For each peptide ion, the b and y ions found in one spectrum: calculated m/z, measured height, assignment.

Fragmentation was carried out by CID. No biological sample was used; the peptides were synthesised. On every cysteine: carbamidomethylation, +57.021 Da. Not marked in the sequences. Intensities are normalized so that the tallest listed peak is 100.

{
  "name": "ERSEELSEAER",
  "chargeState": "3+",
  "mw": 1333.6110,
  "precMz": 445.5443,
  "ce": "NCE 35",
  "mz": [175.119, 251.616, 252.624, 286.151, 296.140, 304.162, 316.138, 352.682, 373.183, 375.199, 416.196, 417.204, 480.717, 481.725, 502.226, 504.241, 516.236, 580.757, 591.273, 631.268, 704.357, 744.352, 831.384],
  "intensity": [10, 17, 10, 2, 60, 21, 5, 24, 70, 89, 67, 6, 46, 3, 5, 71, 22, 6, 100, 33, 5, 36, 8],
  "label": ["y_1", "b_4²⁺", "y_4²⁺", "b_2", "y_5²⁺", "y_2", "b_5²⁺", "y_6²⁺", "b_3", "y_3", "b_7²⁺", "y_7²⁺", "b_8²⁺", "y_8²⁺", "b_4", "y_4", "b_9²⁺", "b_10²⁺", "y_5", "b_5", "y_6", "b_6", "b_7"]
}

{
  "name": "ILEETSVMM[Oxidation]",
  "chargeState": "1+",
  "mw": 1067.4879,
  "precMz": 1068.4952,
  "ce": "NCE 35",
  "mz": [356.218, 396.162, 483.194, 485.261, 584.242, 586.308, 673.340, 713.284, 772.409, 842.327, 903.449, 955.411],
  "intensity": [6, 6, 16, 10, 27, 18, 20, 12, 100, 61, 73, 4],
  "label": ["b_3", "y_3", "y_4", "b_4", "y_5", "b_5", "b_6", "y_6", "b_7", "y_7", "b_8", "y_8"]
}

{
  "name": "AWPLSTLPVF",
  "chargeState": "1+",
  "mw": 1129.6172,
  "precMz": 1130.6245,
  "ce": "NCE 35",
  "mz": [355.176, 362.207, 468.261, 475.292, 555.293, 656.340, 663.371, 769.424, 866.477, 873.508, 965.545],
  "intensity": [1, 3, 4, 6, 2, 5, 3, 100, 2, 42, 23],
  "label": ["b_3", "y_3", "b_4", "y_4", "b_5", "b_6", "y_6", "b_7", "b_8", "y_8", "b_9"]
}

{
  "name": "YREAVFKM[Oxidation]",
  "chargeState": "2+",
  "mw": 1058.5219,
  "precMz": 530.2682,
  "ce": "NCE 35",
  "mz": [166.053, 294.148, 320.172, 441.217, 447.745, 449.214, 520.251, 611.322, 619.320, 740.365, 766.388, 894.483],
  "intensity": [19, 17, 5, 24, 7, 7, 8, 3, 69, 5, 100, 81],
  "label": ["y_1", "y_2", "b_2", "y_3", "b_7²⁺", "b_3", "b_4", "y_5", "b_5", "y_6", "b_6", "b_7"]
}

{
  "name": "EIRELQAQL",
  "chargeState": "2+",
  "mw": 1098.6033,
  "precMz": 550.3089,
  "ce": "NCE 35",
  "mz": [243.134, 260.160, 331.198, 385.214, 399.235, 420.732, 429.246, 459.256, 484.762, 485.788, 528.278, 641.362, 701.383, 769.420, 840.457, 857.484, 968.516, 970.568],
  "intensity": [7, 7, 9, 1, 6, 11, 8, 7, 100, 4, 15, 8, 3, 20, 16, 5, 4, 4],
  "label": ["b_2", "y_2", "y_3", "b_6²⁺", "b_3", "b_7²⁺", "y_7²⁺", "y_4", "b_8²⁺", "y_8²⁺", "b_4", "b_5", "y_6", "b_6", "b_7", "y_7", "b_8", "y_8"]
}